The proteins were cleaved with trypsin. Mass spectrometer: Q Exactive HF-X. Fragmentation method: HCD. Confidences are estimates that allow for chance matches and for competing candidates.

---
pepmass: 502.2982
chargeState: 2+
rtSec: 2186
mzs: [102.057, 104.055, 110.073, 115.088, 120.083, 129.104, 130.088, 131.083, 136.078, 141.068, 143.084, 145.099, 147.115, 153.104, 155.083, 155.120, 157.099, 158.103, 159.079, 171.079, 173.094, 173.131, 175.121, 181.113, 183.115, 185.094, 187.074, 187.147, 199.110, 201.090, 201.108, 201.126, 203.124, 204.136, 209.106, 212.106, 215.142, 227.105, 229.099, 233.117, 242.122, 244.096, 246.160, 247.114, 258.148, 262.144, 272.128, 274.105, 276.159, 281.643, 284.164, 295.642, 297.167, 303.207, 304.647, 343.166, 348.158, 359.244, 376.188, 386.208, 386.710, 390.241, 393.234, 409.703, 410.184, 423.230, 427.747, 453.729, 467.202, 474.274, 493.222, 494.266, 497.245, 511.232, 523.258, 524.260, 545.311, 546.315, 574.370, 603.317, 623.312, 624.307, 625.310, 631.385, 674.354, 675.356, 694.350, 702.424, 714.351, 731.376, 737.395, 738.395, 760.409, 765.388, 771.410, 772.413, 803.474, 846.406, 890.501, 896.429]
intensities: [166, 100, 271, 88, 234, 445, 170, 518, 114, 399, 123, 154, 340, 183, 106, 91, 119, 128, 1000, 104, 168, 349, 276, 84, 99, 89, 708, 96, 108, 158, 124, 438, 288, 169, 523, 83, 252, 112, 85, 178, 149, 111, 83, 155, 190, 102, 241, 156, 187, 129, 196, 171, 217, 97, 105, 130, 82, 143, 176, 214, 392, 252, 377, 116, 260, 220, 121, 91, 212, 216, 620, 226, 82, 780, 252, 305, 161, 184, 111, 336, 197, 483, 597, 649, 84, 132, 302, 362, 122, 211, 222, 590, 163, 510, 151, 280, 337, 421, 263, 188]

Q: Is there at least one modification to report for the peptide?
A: No, nothing to report.

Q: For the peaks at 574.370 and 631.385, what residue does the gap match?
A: With a residue mass of 57.021, glycine (G) matches the gap of 57.015.

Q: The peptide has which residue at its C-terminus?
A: Lysine (K).

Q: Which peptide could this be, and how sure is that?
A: LSTAGAISVGK
Confidence: confident
Not ruled out: none in contention

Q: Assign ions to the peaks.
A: {"y1-H2O": 129.10, "y1-NH3": 130.09, "y1": 147.12, "a2": 173.13, "b2-H2O": 183.12, "b2": 201.13, "y2": 204.14, "b3-H2O": 284.16, "y3": 303.21, "y4": 390.24, "y9-H2O^2": 393.23, "y6": 574.37, "y7": 631.39, "y8": 702.42, "y9": 803.47, "y10": 890.50}
Another precursor seems to contribute: HASNTPMAAEAFEK/3 at m/z 501.91, with b2 209.11, y2 276.16, b4 410.18, y3 423.23, y4 494.27, b5 511.23, y5 623.31, y6 694.35, y7 765.39, y8 896.43